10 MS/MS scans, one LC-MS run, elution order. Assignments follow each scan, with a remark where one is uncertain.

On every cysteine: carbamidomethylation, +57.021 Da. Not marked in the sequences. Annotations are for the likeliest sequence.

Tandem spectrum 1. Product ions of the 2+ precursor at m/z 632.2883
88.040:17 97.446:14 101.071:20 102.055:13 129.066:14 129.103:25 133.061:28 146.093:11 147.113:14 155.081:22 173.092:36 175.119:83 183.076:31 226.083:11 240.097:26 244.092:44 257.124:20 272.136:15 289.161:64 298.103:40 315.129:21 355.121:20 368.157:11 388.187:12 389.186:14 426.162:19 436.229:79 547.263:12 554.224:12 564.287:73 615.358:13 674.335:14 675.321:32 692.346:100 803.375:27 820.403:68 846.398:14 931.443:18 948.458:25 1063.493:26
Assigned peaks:
  175.119 y1 +R
  289.161 y2 +N
  436.229 y3 +F
  564.287 y4 +Q
  692.346 y5 +Q
  820.403 y6 +Q
  948.458 y7 +Q
  1063.493 y8 +N[Deamidated]
  272.136 y2-17
  547.263 y4-17
  675.321 y5-17
  803.375 y6-17
  931.443 y7-17
  183.076 b2-18
  298.103 b3-18
  426.162 b4-18
  554.224 b5-18
  102.055 a1
  173.092 a2
  244.092 internal-N[Deamidated]Q
  257.124 internal-QQ
  315.129 internal-AN[Deamidated]Q
  101.071 imm. Q
Top hit: EAN[Deamidated]QQQQFNR
P(correct): 98%
Calculated monoisotopic mass: 1262.5640 Da; Cleavages seen: 8 of 9; Protein's organism: Mus musculus; Order not fixed by the main ion series: E1-A2

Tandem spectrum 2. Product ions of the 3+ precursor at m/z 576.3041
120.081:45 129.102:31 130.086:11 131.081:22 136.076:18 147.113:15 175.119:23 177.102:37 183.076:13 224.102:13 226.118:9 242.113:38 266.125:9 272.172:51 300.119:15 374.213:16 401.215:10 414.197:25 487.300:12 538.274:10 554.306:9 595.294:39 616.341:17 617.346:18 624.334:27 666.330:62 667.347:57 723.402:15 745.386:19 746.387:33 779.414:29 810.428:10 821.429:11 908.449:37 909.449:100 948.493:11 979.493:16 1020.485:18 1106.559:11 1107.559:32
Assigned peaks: no ion series assigned
Top hit: unidentified

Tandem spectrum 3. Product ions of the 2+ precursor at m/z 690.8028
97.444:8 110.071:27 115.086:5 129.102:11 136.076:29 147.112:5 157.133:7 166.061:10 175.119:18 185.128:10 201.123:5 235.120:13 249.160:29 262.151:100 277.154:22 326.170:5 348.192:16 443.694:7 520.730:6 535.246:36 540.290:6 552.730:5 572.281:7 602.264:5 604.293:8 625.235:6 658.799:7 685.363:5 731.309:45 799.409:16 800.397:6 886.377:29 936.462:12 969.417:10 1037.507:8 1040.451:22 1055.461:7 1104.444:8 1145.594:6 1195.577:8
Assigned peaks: no ion series assigned
Top hit: not identified

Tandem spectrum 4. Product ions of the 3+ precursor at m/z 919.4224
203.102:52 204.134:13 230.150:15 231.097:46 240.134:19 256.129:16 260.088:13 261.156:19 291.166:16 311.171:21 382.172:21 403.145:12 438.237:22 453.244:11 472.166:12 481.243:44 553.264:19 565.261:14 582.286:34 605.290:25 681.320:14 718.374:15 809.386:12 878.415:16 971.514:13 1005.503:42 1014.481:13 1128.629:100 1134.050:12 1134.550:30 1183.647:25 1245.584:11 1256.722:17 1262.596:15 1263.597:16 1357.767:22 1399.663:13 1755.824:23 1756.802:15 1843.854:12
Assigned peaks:
  204.134 y2 +GK
  291.166 y3 +S
  438.237 y4 +F
  553.264 y5 +D
  681.320 y6 +Q
  809.386 y7 +Q
  1005.503 y9 +PV
  1134.550 y10 +E
  1262.596 y11 +Q
  1399.663 y12 +H
  1756.802 y15 +PQ[Deamidated]M
  1843.854 y16 +S
  1014.481 y18^2 +AL
  1134.050 y21^2 +PAA
  1263.597 y24^2 +GDS
  231.097 b2 +TE
  403.145 b4 +GD
  1245.584 y11-17
  472.166 b5-18
  203.102 a2
  240.134 internal-PAA
  256.129 internal-SPA
  260.088 internal-GDS
  311.171 internal-PAAA
  453.244 internal-PVQQ
Top hit: TEGDSPAAALSPQ[Deamidated]MHQEPVQQDFSGK
P(correct): 65%

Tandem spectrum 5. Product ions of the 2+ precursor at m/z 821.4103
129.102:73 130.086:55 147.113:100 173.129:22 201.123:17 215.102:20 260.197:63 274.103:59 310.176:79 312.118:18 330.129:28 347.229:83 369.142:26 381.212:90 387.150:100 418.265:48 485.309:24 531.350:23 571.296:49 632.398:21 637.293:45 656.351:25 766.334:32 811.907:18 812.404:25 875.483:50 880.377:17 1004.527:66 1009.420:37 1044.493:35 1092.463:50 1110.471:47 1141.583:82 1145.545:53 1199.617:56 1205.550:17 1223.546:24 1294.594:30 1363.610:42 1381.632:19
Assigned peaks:
  147.113 y1 +K
  260.197 y2 +L
  347.229 y3 +S
  418.265 y4 +A
  531.350 y5 +L
  632.398 y6 +T
  875.483 y8 +NE
  1004.527 y9 +E
  1141.583 y10 +H
  571.296 y10^2
  656.351 y12^2 +GL
  129.102 y1-18
  130.086 y1-17
  812.404 precursor-18^2
  274.103 internal-TDG
Top hit: [Carbamyl]-ATDGLHENETLASLK
P(correct): 80%

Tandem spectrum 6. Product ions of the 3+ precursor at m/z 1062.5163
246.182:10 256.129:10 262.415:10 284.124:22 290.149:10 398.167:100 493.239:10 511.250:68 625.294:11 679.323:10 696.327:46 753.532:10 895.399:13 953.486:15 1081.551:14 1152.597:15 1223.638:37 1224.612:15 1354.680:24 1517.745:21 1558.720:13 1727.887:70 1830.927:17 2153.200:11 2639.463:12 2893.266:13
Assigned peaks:
  246.182 y2 +VK
  1081.551 y9
  1152.597 y10 +A
  1223.638 y11 +A
  1354.680 y12 +M
  1517.745 y13 +Y
  1727.887 y15 +PL
  284.124 b3 +[Delta:H(2)C(2)]-EGA
  398.167 b4 +N
  511.250 b5 +I
  625.294 b6 +N
  696.327 b7 +A
  493.239 b5-18
  256.129 a3
Top hit: [Delta:H(2)C(2)]-EGANINAQSQNGFTPLYMAAQENHIDVVK
P(correct): 40%

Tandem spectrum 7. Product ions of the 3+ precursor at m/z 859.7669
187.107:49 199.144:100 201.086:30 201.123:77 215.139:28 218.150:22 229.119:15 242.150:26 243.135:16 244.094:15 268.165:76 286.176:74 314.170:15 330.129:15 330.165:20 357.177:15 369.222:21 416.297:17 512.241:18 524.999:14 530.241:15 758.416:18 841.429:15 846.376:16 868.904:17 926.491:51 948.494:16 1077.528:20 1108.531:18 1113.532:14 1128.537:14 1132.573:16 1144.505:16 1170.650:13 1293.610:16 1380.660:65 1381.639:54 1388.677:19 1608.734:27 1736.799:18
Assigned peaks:
  218.150 y2 +AK
  948.494 y9
  1077.528 y10 +E
  1293.610 y12 +SQ[Deamidated]
  1380.660 y13 +S
  1608.734 y15 +DI
  1736.799 y16 +Q
  868.904 y16^2
  199.144 b2 +VV
  286.176 b3 +S
  201.123 y2-17
  268.165 b3-18
  187.107 internal-VS
  201.086 internal-EA
  215.139 internal-LE-28
  229.119 internal-DI
  242.150 internal-LQ
  243.135 internal-LE
  244.094 internal-QD
  314.170 internal-LEA
  330.129 internal-EAE
  330.165 internal-SLE
  357.177 internal-LQD
Top hit: VVSLEAELQDISSQ[Deamidated]ESKDEASLAK
P(correct): 85%
Calculated monoisotopic mass: 2576.2705 Da; Cleavages seen: 9 of 23; Protein's organism: Mus musculus; Order not fixed by the main ion series: L4-L8, D10-I11, S13-Q14, S16-L22, A23-K24

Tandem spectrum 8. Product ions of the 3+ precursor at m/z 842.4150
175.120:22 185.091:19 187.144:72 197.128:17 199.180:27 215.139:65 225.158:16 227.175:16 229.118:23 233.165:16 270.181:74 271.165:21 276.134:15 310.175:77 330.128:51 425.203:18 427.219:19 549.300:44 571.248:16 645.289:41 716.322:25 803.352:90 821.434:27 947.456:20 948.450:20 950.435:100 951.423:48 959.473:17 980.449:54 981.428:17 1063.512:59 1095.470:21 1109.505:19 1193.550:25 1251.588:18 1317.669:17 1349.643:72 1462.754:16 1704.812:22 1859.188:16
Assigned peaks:
  310.175 y2 +YK
  425.203 y3 +D
  645.289 y5 +GY
  716.322 y6 +A
  803.352 y7 +S
  950.435 y8 +F
  1063.512 y9 +L
  1704.812 y15
  270.181 b3 +VGL
  821.434 b7
  1349.643 b12
  1462.754 b13 +I
  571.248 y4-17
  199.180 internal-IL-28
  227.175 internal-IL
  229.118 internal-VE
Top hit: VGLVEWHPTTN[Deamidated]NILFSAGYDYK
P(correct): 45%
Lower-ranked matches: VGLVEWHPTTNN[Deamidated]ILFSAGYDYK 45%
Positional isomers that this scan does not fully resolve.
Protein's organism: Mus musculus

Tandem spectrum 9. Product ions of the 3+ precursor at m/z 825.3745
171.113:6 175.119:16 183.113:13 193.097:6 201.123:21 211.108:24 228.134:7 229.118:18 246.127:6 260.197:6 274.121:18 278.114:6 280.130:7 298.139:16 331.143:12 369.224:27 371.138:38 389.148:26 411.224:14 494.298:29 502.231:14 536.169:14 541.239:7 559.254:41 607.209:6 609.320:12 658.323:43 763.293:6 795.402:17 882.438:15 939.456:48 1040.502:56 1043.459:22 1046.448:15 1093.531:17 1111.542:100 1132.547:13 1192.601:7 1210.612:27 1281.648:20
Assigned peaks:
  260.197 y2 +LK
  494.298 y4 +SF
  609.320 y5 +D
  795.402 y6 +W
  882.438 y7 +S
  939.456 y8 +G
  1040.502 y9 +T
  1111.542 y10 +A
  1210.612 y11 +V
  1281.648 y12 +A
  229.118 b2 +[Acetyl]-VS
  389.148 b3 +C
  502.231 b4 +L
  559.254 b5 +G
  658.323 b6 +V
  1046.448 b10
  1093.531 y10-18
  1192.601 y11-18
  211.108 b2-18
  371.138 b3-18
  541.239 b5-18
  201.123 a2
  171.113 internal-LG
  246.127 internal-CL-28
  274.121 internal-CL
  331.143 internal-CLG
Top hit: [Acetyl]-VSCLGVTDDGM[Oxidation]AVATGSWDSFLK
P(correct): 90%
Calculated monoisotopic mass: 2473.1141 Da; Cleavages seen: 16 of 22; Order not fixed by the main ion series: V1-S2, T7-G10, S20-F21, L22-K23

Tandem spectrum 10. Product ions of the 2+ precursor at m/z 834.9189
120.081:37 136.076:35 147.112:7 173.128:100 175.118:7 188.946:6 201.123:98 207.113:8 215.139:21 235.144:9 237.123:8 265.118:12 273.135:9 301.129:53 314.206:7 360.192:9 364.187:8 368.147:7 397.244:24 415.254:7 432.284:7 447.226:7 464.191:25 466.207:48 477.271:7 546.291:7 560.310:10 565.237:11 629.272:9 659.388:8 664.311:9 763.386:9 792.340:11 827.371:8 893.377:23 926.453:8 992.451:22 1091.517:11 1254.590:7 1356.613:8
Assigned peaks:
  466.207 y3 +HYF
  629.272 y4 +Y
  792.340 y5 +Y
  893.377 y6 +T
  992.451 y7 +V
  1091.517 y8 +V
  1254.590 y9 +Y
  201.123 b2 +SI
  314.206 b3 +I
  415.254 b4 +T
  397.244 b4-18
  560.310 b5-18
  173.128 a2
  215.139 internal-IT
  237.123 internal-TY-28
  265.118 internal-TY
  273.135 internal-YH-28
  301.129 internal-YH
  364.187 internal-TYV
  464.191 internal-YYH
  477.271 internal-ITYV
  565.237 internal-TYYH
  120.081 imm. F
  136.076 imm. Y
Top hit: SIITYVVTYYHYF
P(correct): 99%
Calculated monoisotopic mass: 1667.8235 Da; Cleavages seen: 9 of 12; Protein's organism: Mus musculus; Specificity: one end was not made by the enzyme; Order not fixed by the main ion series: S1-I2, H11-F13

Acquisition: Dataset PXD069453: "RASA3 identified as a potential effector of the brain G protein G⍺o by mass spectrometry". In terms of species, the sample is from Mus musculus. The sample: material: whole brain lysate immunoprecipitate; treatment: anti-Gαo IP, GDP; dose: 100 µM nucleotide; extract: gel plug in-gel tryptic digest. The digestion used trypsin. Peptides were fragmented with HCD and the spectra were recorded on Q Exactive Plus.